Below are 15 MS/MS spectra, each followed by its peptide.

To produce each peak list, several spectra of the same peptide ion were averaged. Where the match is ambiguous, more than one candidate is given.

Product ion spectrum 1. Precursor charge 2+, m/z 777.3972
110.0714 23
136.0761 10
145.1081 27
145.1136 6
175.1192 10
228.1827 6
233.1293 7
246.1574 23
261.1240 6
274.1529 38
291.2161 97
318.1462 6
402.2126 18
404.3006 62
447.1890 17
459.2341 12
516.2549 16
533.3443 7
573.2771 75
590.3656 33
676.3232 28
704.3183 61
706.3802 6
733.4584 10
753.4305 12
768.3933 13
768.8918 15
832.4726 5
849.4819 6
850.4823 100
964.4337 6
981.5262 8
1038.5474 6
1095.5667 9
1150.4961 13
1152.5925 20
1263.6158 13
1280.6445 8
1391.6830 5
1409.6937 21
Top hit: (itraq4)-EQGGGMPYGEIK(itraq4) (confidence 0.99)
Assigned peaks:
291.2161  y1 +K(itraq4)
404.3006  y2 +I
533.3443  y3 +E
590.3656  y4 +G
753.4305  y5 +Y
850.4823  y6 +P
981.5262  y7 +M
1038.5474  y8 +G
1095.5667  y9 +G
1152.5925  y10 +G
1280.6445  y11 +Q
274.1529  b1 +(itraq4)-E
402.2126  b2 +Q
459.2341  b3 +G
516.2549  b4 +G
573.2771  b5 +G
704.3183  b6 +M
964.4337  b8 +PY
1150.4961  b10 +GE
832.4726  y6-H2O
246.1574  a1
676.3232  a6
768.3933  prec-H2O++
768.8918  prec-NH3++
233.1293  internal PY-CO
261.1240  internal PY
318.1462  internal PYG
447.1890  internal PYGE
136.0761  Y immonium
145.1081  intact tag

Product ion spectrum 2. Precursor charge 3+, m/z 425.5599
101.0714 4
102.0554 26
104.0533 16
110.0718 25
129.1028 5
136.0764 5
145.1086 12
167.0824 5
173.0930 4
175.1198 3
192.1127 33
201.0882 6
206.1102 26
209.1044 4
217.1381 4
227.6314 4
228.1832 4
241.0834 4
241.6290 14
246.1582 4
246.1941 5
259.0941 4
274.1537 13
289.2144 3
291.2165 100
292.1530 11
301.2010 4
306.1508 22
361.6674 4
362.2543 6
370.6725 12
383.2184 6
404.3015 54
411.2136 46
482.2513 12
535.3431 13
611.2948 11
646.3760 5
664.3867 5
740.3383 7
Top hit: (itraq4)-EHAEEMLK(itraq4) (confidence 0.99)
Assigned peaks:
291.2165  y1 +K(itraq4)
404.3015  y2 +L
535.3431  y3 +M
664.3867  y4 +E
274.1537  b1 +(itraq4)-E
411.2136  b2 +H
206.1102  b2++
482.2513  b3 +A
241.6290  b3++
611.2948  b4 +E
306.1508  b4++
740.3383  b5 +E
370.6725  b5++
646.3760  y4-H2O
361.6674  b5-H2O++
246.1582  a1
383.2184  a2
173.0930  internal AE-CO
201.0882  internal AE
209.1044  internal HA
241.0834  internal EE-H2O
259.0941  internal EE
102.0554  E immonium
104.0533  M immonium
110.0718  H immonium
145.1086  intact tag

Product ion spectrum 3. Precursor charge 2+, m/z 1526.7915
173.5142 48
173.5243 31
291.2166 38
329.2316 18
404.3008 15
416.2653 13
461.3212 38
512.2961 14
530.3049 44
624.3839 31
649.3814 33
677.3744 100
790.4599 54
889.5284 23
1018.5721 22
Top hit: (itraq4)-ALSNFLVEVDNEYITDSFNLYGLK(itraq4) (confidence 0.90)
Assigned peaks:
291.2166  y1 +K(itraq4)
404.3008  y2 +L
461.3212  y3 +G
624.3839  y4 +Y
329.2316  b2 +(itraq4)-AL
416.2653  b3 +S
530.3049  b4 +N
677.3744  b5 +F
790.4599  b6 +L
889.5284  b7 +V
1018.5721  b8 +E
512.2961  b4-H2O
649.3814  a5

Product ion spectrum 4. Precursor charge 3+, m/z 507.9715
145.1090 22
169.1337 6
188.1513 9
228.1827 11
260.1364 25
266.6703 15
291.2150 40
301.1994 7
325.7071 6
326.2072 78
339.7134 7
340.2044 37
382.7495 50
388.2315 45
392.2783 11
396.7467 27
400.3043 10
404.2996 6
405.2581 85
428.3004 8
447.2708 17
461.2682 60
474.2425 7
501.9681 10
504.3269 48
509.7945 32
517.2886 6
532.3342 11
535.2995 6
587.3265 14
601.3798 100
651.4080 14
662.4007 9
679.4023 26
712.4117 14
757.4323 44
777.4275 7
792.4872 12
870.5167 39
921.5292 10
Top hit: (itraq4)-DK(itraq4)FLEPVNK(itraq4) (confidence 0.99)
Assigned peaks:
291.2150  y1 +K(itraq4)
405.2581  y2 +N
504.3269  y3 +V
601.3798  y4 +P
260.1364  b1 +(itraq4)-D
532.3342  b2 +K(itraq4)
266.6703  b2++
679.4023  b3 +F
340.2044  b3++
792.4872  b4 +L
396.7467  b4++
921.5292  b5 +E
461.2682  b5++
509.7945  b6++ +P
388.2315  y2-NH3
712.4117  y5-H2O
651.4080  a3
501.9681  prec-H2O+++
662.4007  internal K(itraq4)FLE
145.1090  intact tag

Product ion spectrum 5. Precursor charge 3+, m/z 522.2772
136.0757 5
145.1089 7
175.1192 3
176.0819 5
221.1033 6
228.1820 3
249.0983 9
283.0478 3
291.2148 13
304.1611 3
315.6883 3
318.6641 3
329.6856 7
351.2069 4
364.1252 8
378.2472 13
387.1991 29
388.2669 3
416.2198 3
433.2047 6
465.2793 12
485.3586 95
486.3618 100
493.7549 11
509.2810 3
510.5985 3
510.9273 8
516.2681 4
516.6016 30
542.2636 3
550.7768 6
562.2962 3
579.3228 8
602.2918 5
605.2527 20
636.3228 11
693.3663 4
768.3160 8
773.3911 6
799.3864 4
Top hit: (itraq4)-DRIEDVNNSSK(itraq4) (confidence 0.99)
Assigned peaks:
291.2148  y1 +K(itraq4)
378.2472  y2 +S
465.2793  y3 +S
579.3228  y4 +N
693.3663  y5 +N
329.6856  b4++
773.3911  b5 +D
387.1991  b5++
493.7549  b7++ +VN
550.7768  b8++ +N
562.2962  y4-NH3
542.2636  b8-NH3++
516.6016  prec-NH3+++
145.1089  intact tag

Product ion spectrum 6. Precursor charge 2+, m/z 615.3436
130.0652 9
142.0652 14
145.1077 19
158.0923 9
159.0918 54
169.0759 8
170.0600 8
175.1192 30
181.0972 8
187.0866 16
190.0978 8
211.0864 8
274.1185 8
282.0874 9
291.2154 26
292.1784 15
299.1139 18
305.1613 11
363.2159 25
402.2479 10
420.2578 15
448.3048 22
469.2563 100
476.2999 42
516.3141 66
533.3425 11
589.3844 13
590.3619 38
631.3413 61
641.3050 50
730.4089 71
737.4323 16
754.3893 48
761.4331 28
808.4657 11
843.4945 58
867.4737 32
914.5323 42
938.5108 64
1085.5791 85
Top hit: (itraq4)-FALLGDFFR (confidence 0.99)
Assigned peaks:
175.1192  y1 +R
469.2563  y3 +FF
641.3050  y5 +GD
754.3893  y6 +L
867.4737  y7 +L
938.5108  y8 +A
292.1784  b1 +(itraq4)-F
363.2159  b2 +A
476.2999  b3 +L
589.3844  b4 +L
761.4331  b6 +GD
158.0923  y1-NH3
305.1613  y2-NH3
448.3048  a3
145.1077  intact tag

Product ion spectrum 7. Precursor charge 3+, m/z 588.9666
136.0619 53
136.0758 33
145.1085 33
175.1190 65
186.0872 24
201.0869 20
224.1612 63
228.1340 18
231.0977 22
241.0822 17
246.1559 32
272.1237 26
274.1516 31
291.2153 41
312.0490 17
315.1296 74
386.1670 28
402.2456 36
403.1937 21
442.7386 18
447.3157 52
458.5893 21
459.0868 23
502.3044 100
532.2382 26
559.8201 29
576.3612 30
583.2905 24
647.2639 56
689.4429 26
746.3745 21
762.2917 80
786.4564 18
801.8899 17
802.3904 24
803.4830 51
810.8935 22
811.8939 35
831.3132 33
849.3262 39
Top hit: (itraq4)-EEEDDSLNIEK(itraq4)R (confidence 0.99)
Assigned peaks:
175.1190  y1 +R
447.3157  y2 +K(itraq4)
224.1612  y2++
576.3612  y3 +E
689.4429  y4 +I
803.4830  y5 +N
402.2456  y5++
502.3044  y7++ +SL
559.8201  y8++ +D
746.3745  y11++ +EED
274.1516  b1 +(itraq4)-E
403.1937  b2 +E
532.2382  b3 +E
647.2639  b4 +D
762.2917  b5 +D
849.3262  b6 +S
786.4564  y5-NH3
831.3132  b6-H2O
246.1559  a1
583.2905  prec-NH3+++
228.1340  internal LN
145.1085  intact tag

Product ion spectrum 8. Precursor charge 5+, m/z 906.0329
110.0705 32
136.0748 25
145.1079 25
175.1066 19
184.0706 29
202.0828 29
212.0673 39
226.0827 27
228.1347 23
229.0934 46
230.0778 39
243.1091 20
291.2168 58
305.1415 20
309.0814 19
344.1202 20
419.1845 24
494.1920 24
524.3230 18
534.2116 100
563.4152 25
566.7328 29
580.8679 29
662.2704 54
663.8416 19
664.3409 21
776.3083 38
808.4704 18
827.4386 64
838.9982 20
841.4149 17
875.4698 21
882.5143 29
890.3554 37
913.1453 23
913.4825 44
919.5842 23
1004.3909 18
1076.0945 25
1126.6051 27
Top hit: (itraq4)-C(cam)NDQNNNQNSNDNLNNEQTNC(cam)LSK(itraq4)EDIQNELK(itraq4)K(itraq4) (confidence 0.99)
Assigned peaks:
291.2168  y1 +K(itraq4)
563.4152  y2 +K(itraq4)
919.5842  y5 +NEL
524.3230  y6++ +Q
580.8679  y7++ +I
838.9982  y10++ +K(itraq4)ED
882.5143  y11++ +S
1076.0945  y14++ +NC(cam)L
1126.6051  y15++ +T
913.1453  y19+++
305.1415  b1 +(itraq4)-C(cam)
419.1845  b2 +N
534.2116  b3 +D
662.2704  b4 +Q
776.3083  b5 +N
890.3554  b6 +N
1004.3909  b7 +N
184.0706  internal NS-H2O
202.0828  internal NS
228.1347  internal NL
229.0934  internal NN
230.0778  internal ND
243.1091  internal QN
344.1202  internal NDN
145.1079  intact tag
913.4825  y19+++ isotope

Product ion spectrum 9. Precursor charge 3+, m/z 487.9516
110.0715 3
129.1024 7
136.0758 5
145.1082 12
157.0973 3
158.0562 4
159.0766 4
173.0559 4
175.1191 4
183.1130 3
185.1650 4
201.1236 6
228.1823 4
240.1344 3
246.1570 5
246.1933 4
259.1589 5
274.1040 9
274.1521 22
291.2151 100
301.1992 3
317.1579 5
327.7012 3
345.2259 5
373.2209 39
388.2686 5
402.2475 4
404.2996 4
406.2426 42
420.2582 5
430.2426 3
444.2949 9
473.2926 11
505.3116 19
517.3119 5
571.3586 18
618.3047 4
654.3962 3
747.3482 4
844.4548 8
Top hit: (itraq4)-EVVVTGDLVDK(itraq4) (confidence 0.99)
Assigned peaks:
291.2151  y1 +K(itraq4)
406.2426  y2 +D
505.3116  y3 +V
274.1521  b1 +(itraq4)-E
373.2209  b2 +V
571.3586  b4 +VV
844.4548  b7 +TGD
654.3962  b5-H2O
246.1570  a1
345.2259  a2
444.2949  a3
159.0766  internal TG
173.0559  internal GD
183.1130  internal VT-H2O
201.1236  internal VT
274.1040  internal TGD
145.1082  intact tag

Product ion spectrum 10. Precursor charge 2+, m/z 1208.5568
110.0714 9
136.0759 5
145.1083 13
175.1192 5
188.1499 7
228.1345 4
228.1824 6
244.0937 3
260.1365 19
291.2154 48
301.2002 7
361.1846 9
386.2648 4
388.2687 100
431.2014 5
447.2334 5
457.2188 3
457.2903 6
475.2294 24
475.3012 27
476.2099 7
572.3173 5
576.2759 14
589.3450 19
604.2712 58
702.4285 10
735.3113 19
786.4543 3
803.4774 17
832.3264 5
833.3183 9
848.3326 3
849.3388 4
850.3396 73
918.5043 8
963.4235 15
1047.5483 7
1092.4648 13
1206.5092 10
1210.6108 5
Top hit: (itraq4)-DTNEMDLENYEDTLNSPK(itraq4) (confidence 0.99)
Assigned peaks:
291.2154  y1 +K(itraq4)
388.2687  y2 +P
475.3012  y3 +S
589.3450  y4 +N
702.4285  y5 +L
803.4774  y6 +T
918.5043  y7 +D
1047.5483  y8 +E
1210.6108  y9 +Y
260.1365  b1 +(itraq4)-D
361.1846  b2 +T
475.2294  b3 +N
604.2712  b4 +E
735.3113  b5 +M
850.3396  b6 +D
963.4235  b7 +L
1092.4648  b8 +E
1206.5092  b9 +N
457.2903  y3-H2O
572.3173  y4-NH3
786.4543  y6-NH3
457.2188  b3-H2O
832.3264  b6-H2O
833.3183  b6-NH3
447.2334  a3
576.2759  a4
228.1345  internal LN
244.0937  internal NE
136.0759  Y immonium
145.1083  intact tag

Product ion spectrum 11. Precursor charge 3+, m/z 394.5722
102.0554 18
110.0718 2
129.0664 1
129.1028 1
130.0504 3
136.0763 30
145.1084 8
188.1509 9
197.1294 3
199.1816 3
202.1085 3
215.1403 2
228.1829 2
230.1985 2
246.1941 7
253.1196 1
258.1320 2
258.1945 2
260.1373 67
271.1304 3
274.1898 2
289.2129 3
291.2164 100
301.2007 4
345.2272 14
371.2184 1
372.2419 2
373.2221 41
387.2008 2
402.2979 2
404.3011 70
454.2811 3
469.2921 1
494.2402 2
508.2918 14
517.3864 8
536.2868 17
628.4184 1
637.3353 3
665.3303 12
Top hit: (itraq4)-DIYEILK(itraq4) (confidence 0.90); or (itraq4)-DIYELIK(itraq4) (confidence 0.10)
The I/L forms fit the peaks equally well.
Assigned peaks for the first candidate:
291.2164  y1 +K(itraq4)
404.3011  y2 +L
517.3864  y3 +I
260.1373  b1 +(itraq4)-D
373.2221  b2 +I
536.2868  b3 +Y
665.3303  b4 +E
274.1898  y1-NH3
628.4184  y4-H2O
345.2272  a2
508.2918  a3
637.3353  a4
102.0554  E immonium
136.0763  Y immonium
145.1084  intact tag

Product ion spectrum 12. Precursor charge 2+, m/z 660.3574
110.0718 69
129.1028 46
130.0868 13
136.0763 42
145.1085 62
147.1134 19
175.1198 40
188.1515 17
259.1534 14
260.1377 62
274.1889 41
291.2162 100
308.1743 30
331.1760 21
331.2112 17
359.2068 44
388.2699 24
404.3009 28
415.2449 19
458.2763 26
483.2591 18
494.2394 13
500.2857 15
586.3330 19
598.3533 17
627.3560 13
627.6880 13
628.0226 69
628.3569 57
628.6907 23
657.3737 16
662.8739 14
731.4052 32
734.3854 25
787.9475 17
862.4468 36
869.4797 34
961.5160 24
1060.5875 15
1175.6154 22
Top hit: (itraq4)-DVVQAYPEVR (confidence 0.99)
Assigned peaks:
175.1198  y1 +R
274.1889  y2 +V
500.2857  y4 +PE
734.3854  y6 +AY
862.4468  y7 +Q
961.5160  y8 +V
1060.5875  y9 +V
260.1377  b1 +(itraq4)-D
359.2068  b2 +V
458.2763  b3 +V
586.3330  b4 +Q
657.3737  b5 +A
483.2591  y4-NH3
331.2112  a2
136.0763  Y immonium
145.1085  intact tag

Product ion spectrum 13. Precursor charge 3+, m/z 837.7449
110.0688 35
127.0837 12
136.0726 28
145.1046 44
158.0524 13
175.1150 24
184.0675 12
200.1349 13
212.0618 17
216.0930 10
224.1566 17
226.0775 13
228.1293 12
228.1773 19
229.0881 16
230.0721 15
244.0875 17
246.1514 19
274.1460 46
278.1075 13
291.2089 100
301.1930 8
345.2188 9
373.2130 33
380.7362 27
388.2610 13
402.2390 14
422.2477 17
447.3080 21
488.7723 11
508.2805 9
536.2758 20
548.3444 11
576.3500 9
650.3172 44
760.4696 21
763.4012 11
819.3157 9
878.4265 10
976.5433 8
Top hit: (itraq4)-EVYNIDQGQNDDTDAIEK(itraq4)R (confidence 0.99)
Assigned peaks:
175.1150  y1 +R
447.3080  y2 +K(itraq4)
224.1566  y2++
576.3500  y3 +E
345.2188  y4++ +I
760.4696  y5 +A
380.7362  y5++
976.5433  y7 +TD
488.7723  y7++
274.1460  b1 +(itraq4)-E
373.2130  b2 +V
536.2758  b3 +Y
650.3172  b4 +N
763.4012  b5 +I
878.4265  b6 +D
246.1514  a1
508.2805  a3
200.1349  internal NI-CO
216.0930  internal DQ-CO
228.1293  internal NI
230.0721  internal ND
244.0875  internal DQ
278.1075  internal YN
402.2390  internal EK(itraq4)
136.0726  Y immonium
145.1046  intact tag

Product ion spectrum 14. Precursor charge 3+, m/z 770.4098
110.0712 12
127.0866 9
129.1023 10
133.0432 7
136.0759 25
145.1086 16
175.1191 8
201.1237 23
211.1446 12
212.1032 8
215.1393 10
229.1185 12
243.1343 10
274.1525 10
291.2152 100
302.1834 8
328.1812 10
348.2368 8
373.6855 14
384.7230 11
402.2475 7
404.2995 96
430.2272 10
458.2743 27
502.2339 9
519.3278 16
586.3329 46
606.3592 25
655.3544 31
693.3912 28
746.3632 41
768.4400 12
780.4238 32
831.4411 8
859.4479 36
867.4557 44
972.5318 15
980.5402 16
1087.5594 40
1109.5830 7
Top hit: (itraq4)-EIAQC(cam)LLDIELSSSSDIK(itraq4) (confidence 0.99)
Assigned peaks:
291.2152  y1 +K(itraq4)
404.2995  y2 +I
519.3278  y3 +D
606.3592  y4 +S
693.3912  y5 +S
780.4238  y6 +S
867.4557  y7 +S
980.5402  y8 +L
1109.5830  y9 +E
274.1525  b1 +(itraq4)-E
458.2743  b3 +IA
586.3329  b4 +Q
746.3632  b5 +C(cam)
859.4479  b6 +L
972.5318  b7 +L
1087.5594  b8 +D
201.1237  internal LS
215.1393  internal IE-CO
229.1185  internal LD
243.1343  internal IE
502.2339  internal C(cam)LLD
133.0432  C(cam) immonium
145.1086  intact tag

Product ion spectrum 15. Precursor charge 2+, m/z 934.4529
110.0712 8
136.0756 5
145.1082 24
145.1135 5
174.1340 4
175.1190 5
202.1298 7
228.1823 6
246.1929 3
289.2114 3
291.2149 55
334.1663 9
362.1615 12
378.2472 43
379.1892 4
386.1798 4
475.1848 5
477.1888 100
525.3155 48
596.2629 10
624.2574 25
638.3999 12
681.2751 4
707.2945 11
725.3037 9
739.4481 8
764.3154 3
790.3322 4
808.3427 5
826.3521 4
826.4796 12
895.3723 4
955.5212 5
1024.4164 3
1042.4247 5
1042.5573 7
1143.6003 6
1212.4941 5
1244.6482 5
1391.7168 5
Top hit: (itraq4)-GC(cam)DFTTSESTIFSK(itraq4) (confidence 0.99)
Assigned peaks:
291.2149  y1 +K(itraq4)
378.2472  y2 +S
525.3155  y3 +F
638.3999  y4 +I
739.4481  y5 +T
826.4796  y6 +S
955.5212  y7 +E
1042.5573  y8 +S
1143.6003  y9 +T
1244.6482  y10 +T
1391.7168  y11 +F
202.1298  b1 +(itraq4)-G
362.1615  b2 +C(cam)
477.1888  b3 +D
624.2574  b4 +F
725.3037  b5 +T
826.3521  b6 +T
1042.4247  b8 +SE
707.2945  b5-H2O
808.3427  b6-H2O
895.3723  b7-H2O
1024.4164  b8-H2O
1212.4941  b10-H2O
174.1340  a1
334.1663  a2
596.2629  a4
145.1082  intact tag

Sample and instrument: organism=Plasmodium falciparum. MS/MS fragmentation: HCD.